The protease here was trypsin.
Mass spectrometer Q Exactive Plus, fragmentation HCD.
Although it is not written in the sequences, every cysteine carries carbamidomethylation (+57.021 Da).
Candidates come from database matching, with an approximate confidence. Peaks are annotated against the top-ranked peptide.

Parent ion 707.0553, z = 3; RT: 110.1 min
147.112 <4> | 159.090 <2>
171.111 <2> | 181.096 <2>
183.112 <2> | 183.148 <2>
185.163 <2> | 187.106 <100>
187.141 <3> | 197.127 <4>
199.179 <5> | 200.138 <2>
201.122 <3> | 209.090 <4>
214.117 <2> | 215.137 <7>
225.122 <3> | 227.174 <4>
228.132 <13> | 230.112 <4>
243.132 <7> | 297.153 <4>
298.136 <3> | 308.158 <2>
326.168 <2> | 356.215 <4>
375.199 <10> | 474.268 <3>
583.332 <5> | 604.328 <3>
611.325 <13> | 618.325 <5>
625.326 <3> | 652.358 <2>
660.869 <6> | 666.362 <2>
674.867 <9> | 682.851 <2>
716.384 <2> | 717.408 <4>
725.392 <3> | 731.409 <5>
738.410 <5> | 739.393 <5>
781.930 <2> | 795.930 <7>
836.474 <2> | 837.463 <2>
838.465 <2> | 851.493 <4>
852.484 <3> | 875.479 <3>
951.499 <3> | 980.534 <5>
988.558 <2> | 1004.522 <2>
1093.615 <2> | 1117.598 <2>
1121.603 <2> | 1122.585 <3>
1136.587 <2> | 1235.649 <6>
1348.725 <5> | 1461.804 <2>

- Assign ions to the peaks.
  y2 187.106, b2 228.132, b3 375.199, b4 474.268, b5 611.325, b7 836.474, b8 951.499, b11 1136.587, b12 1235.649, b12++ 618.325, b13 1348.725, b13++ 674.867, b14 1461.804, b14++ 731.409, b15++ 795.930, y3-H2O 297.153, y3-NH3 298.136, b9-H2O 1004.522, a2 200.138, a5 583.332, internal LT-CO 187.141, internal LT-H2O 197.127, internal LL-CO 199.179, internal GGV 214.117, internal LT 215.137, internal LE-H2O 225.122, internal LL 227.174, internal TQ 230.112, internal LE 243.132, internal LLE 356.215

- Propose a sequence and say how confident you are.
  #1 INFVHPKDAGGVLLELTQPA (99%)